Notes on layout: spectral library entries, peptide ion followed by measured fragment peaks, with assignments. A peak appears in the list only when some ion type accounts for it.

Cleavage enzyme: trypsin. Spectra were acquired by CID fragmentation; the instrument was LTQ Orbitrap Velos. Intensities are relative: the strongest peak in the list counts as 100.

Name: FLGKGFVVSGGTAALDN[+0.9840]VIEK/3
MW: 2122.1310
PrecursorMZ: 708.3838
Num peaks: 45
258.144 5 y(2)-H2O
276.155 12 y(2)
389.239 30 y(3)
403.232 5 internal GFVV
468.276 3 b(9)++
488.310 8 y(4)
537.787 5 y(10)++
557.293 8 y(11)-H2O++
566.806 8 b(12)-H2O++
575.818 20 b(12)++
585.801 13 y(12)-H2O++
594.812 6 y(12)++
602.328 63 b(13)-H2O++
611.334 78 b(13)++
629.320 31 y(13)-H2O++
637.849 51 b(14)-H2O++
646.854 72 b(14)++
650.369 5 b(6)
678.856 7 y(14)-H2O++
694.390 39 b(15)-H2O++
718.360 77 y(6)
749.433 16 b(7)
752.398 4 b(16)-NH3++
760.907 29 b(16)++
761.404 31 b(16)++ 13C
809.420 3 b(17)-H2O++
810.924 12 y(16)++
818.421 12 b(17)++
831.444 100 y(7)
848.505 29 b(8)
858.953 7 b(18)-H2O++
859.458 8 b(18)-H2O++ 13C
867.957 33 b(18)++
902.483 99 y(8)
915.496 11 b(19)-H2O++
922.990 10 y(19)-H2O++
924.497 47 b(19)++
932.005 4 y(19)++
935.541 9 b(9)
973.522 23 y(9)
980.013 10 b(20)-H2O++
989.020 42 b(20)++
992.546 5 b(10)
1170.605 6 y(12)-H2O
1257.646 5 y(13)-H2O
Posterior probability: 98%